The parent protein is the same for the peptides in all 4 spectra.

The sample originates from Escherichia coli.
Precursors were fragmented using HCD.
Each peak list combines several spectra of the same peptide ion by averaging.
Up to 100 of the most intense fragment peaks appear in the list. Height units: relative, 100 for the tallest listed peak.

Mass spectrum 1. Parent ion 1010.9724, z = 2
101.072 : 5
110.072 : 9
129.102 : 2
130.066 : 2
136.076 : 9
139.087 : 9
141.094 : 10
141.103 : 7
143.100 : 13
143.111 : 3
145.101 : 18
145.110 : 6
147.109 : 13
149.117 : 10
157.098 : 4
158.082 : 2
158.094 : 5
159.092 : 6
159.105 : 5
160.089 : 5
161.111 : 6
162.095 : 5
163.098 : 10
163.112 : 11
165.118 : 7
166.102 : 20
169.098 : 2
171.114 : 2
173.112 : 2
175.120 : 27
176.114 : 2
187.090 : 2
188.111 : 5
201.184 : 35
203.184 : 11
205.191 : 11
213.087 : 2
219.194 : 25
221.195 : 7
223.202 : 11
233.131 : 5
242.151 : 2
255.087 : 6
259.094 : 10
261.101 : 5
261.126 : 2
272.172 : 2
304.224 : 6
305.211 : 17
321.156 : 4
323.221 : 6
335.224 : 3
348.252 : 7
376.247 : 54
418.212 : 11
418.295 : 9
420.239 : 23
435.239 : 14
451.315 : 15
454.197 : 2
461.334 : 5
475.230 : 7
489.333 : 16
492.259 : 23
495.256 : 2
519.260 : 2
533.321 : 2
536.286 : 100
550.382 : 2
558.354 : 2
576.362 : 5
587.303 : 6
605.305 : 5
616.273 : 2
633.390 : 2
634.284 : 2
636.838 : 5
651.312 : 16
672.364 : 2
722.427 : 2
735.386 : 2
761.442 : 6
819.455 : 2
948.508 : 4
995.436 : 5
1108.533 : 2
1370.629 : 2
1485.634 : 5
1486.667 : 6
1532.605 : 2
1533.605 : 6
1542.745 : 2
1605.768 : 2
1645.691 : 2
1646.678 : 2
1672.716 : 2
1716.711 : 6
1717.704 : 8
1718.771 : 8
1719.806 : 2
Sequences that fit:
  [iTRAQ8plex]-AISGWEFC[Carbamidomethyl]DN[Deamidated]TPYR: secure, 99%
Peak assignments:
  136.08 Imm-Y
  158.09 y1-17
  159.09 Imm-W
  175.12 y1
  305.21 intact tag
  321.16 y2-17
  348.25 a1
  376.25 b1
  418.21 y3-17
  435.24 y3
  461.33 a2
  489.33 b2
  519.26 y4-17
  536.29 y4
  558.35 b3-18
  576.36 b3
  633.39 b4
  634.28 y5-17
  651.31 y5
  819.46 b5
  948.51 b6
  1370.63 b9
  1485.63 b10
  1532.61 y12
  1645.69 y13
  1646.68 y13+i

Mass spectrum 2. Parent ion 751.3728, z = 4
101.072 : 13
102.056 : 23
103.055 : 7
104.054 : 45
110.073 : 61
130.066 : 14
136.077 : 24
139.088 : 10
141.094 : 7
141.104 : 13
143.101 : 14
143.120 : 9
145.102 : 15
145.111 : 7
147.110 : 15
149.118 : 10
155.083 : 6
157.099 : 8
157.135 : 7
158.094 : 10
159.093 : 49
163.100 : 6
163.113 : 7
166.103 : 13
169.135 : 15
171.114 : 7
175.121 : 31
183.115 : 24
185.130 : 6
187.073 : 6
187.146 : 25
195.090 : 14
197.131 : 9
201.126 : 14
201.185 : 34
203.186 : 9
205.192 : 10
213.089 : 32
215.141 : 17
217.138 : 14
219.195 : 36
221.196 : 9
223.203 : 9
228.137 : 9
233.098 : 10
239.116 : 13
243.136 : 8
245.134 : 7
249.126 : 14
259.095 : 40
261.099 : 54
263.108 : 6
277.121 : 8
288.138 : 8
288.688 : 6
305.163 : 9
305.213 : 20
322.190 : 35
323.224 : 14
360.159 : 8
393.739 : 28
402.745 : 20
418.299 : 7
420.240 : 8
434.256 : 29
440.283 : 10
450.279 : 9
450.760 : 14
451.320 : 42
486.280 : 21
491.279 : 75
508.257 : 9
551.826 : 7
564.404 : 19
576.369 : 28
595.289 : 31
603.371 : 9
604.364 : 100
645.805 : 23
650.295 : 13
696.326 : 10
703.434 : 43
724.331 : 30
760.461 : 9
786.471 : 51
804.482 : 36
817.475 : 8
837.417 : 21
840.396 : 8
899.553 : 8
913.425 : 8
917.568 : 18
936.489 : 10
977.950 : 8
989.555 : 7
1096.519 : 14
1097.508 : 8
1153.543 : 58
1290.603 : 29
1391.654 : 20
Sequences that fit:
  [iTRAQ8plex]-EGIVTLMEFTWTHGC[Carbamidomethyl]VIESGEFR: secure, 99%
Peak assignments:
  102.06 Imm-E
  104.05 Imm-M
  110.07 Imm-H
  143.12 internal GI-28
  158.09 y1-17
  159.09 Imm-W
  171.11 internal GI
  175.12 y1
  183.12 internal VT-18
  187.07 internal GE
  187.15 internal TL-28
  195.09 internal HG
  197.13 internal TL-18
  201.13 internal VT
  215.14 internal TL
  217.14 internal LM-28
  239.12 internal TH
  243.14 internal IE
  245.13 internal LM
  249.13 internal FT
  277.12 internal EF
  288.14 internal TW
  305.16 y2-17
  305.21 intact tag
  322.19 y2
  434.26 b1
  491.28 b2
  508.26 y4
  576.37 a3
  595.29 y5
  604.36 b3
  645.81 y11(2+)
  696.33 y12(2+)
  703.43 b4
  724.33 y6
  786.47 b5-18
  804.48 b5
  837.42 y7
  899.55 b6-18
  913.43 y15(2+)
  917.57 b6
  936.49 y8
  977.95 y16(2+)
  1096.52 y9
  1097.51 y9+i
  1153.54 y10
  1290.60 y11
  1391.65 y12

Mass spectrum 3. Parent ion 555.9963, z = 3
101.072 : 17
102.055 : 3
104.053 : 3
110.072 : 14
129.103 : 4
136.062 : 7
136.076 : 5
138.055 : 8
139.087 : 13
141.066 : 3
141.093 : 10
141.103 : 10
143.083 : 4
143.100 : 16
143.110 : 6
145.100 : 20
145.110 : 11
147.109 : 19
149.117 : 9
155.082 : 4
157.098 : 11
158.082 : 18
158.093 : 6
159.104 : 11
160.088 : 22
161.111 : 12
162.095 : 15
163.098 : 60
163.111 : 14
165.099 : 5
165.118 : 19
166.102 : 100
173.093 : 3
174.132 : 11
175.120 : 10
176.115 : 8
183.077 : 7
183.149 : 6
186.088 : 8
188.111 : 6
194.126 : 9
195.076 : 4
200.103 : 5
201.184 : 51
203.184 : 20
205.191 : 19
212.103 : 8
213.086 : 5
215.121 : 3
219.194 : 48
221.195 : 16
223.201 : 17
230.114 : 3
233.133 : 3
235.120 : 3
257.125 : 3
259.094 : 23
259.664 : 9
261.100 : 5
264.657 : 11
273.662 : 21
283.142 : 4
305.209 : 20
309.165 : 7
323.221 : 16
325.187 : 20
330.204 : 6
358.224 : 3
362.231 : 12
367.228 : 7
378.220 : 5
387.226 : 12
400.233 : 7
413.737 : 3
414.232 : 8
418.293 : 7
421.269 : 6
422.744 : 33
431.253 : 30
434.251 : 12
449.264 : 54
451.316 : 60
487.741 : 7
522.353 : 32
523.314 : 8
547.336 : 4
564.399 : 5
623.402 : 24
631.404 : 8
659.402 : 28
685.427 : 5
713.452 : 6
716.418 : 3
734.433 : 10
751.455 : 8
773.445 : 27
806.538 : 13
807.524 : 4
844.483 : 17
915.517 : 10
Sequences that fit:
  [iTRAQ8plex]-GSPLNAAQTAK[iTRAQ8plex]: secure, 99%
Peak assignments:
  101.07 Imm-Q
  257.13 internal NAA
  305.21 intact tag
  325.19 internal PLN
  362.23 b1
  367.23 y4-18(2+)
  421.27 a2
  431.25 b2-18
  449.26 b2
  451.32 y1
  522.35 y2
  623.40 y3
  631.40 a4
  659.40 b4
  734.43 y4-17
  751.46 y4
  773.45 b5
  844.48 b6
  915.52 b7

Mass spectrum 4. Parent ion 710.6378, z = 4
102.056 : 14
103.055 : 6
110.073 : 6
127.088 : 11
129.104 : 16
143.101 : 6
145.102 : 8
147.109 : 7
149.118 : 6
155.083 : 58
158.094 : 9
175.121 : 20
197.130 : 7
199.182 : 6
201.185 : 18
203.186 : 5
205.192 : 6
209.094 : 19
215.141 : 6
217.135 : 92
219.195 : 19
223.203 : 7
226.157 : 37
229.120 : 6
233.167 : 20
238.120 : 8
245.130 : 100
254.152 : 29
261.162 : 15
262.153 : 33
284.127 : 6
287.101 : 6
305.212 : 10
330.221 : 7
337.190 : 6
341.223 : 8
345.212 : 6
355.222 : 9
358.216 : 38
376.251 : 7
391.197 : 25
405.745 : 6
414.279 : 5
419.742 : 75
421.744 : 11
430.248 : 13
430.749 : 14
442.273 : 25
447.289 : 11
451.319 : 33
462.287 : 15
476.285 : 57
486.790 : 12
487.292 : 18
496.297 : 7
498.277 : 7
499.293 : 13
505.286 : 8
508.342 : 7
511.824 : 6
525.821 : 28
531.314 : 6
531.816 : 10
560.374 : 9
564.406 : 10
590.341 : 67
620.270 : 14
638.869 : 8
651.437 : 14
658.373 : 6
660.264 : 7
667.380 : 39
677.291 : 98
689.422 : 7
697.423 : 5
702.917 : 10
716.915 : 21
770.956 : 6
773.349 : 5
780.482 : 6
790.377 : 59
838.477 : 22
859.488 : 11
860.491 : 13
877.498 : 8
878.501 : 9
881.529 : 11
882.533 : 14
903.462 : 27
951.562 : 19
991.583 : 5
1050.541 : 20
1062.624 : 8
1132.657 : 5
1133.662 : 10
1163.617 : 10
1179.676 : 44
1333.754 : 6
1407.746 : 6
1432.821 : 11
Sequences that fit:
  [iTRAQ8plex]-HGPLEIVEPGVPFLFLLGNDESR: secure, 99%
Peak assignments:
  102.06 Imm-E
  110.07 Imm-H
  127.09 internal GP-28
  155.08 internal GP
  158.09 y1-17
  175.12 y1
  197.13 internal VP
  217.14 internal PF-28
  229.12 internal VE
  233.17 internal FL-28
  245.13 internal PF
  254.15 internal PGV
  261.16 internal FL
  262.15 y2
  284.13 internal EPG
  287.10 internal GND
  305.21 intact tag
  355.22 b4(2+)
  358.22 internal PFL
  391.20 y3
  414.28 a1
  419.74 b5(2+)
  442.27 b1
  476.29 b6(2+)
  498.28 internal PGVPF
  499.29 b2
  505.29 internal PFLF
  525.82 b7(2+)
  590.34 b8(2+)
  620.27 y5
  638.87 b9(2+)
  658.37 b10-18(2+)
  660.26 y6-17
  667.38 b10(2+)
  677.29 y6
  716.92 b11(2+)
  773.35 y7-17
  790.38 y7
  838.48 b5
  903.46 y8
  951.56 b6
  1163.62 y10
  1179.68 b8
  1333.75 b10
  1407.75 y12
  1432.82 b11

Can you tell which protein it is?
Fructoselysine 6-phosphate deglycase (frlB, P0AC00).

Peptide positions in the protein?
GSPLNAAQTAK (53-63), AISGWEFCDNTPYR (76-89), EGIVTLMEFTWTHGCVIESGEFR (226-248), HGPLEIVEPGVPFLFLLGNDESR (249-271).

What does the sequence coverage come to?
A total of 71 of 340 residues (21%).